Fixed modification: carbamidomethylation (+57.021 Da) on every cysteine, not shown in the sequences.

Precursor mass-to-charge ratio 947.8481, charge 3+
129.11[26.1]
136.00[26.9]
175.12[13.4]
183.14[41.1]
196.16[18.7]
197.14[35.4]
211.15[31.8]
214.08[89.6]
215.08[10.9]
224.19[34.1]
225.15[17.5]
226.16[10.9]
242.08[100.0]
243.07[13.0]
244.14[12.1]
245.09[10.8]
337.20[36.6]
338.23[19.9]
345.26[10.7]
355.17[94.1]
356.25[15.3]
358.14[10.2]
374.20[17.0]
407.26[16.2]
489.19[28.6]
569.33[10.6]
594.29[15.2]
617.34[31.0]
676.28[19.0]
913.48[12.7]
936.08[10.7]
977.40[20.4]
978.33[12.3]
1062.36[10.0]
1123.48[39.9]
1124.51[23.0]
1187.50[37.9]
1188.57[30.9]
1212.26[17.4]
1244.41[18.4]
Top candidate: QLLPIYDKPM(ox)IYYPLSTLM(ox)LAGIR
Probability correct: 90%
Alternative assignments: none found
Modifications: oxidation on M10 and oxidation on M19
Chemical formula: C133H213N29O35S2
Monoisotopic mass: 2840.5220 Da
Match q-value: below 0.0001
Labelled peaks: 175.12 is y1 | 345.26 is y3 | 676.28 is y6 | 977.40 is y9 | 489.19 is y9++ | 1187.50 is y11 | 594.29 is y11++ | 936.08 is y16++ | 1244.41 is y21++ | 242.08 is b2 | 355.17 is b3 | 337.20 is b3-H2O | 214.08 is a2 | 136.00 is immonium Y | 356.25 is b3 13C | 978.33 is y9 13C | 1188.57 is y11 13C

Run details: The specimen is from Salmonella phage SPN3US. The sample: material: cells; medium: M9CA medium with glucose. Digestion protease: trypsin. Acquisition instrument: Orbitrap Fusion Lumos. Fragment masses are of low resolution, good to about 0.5 m/z.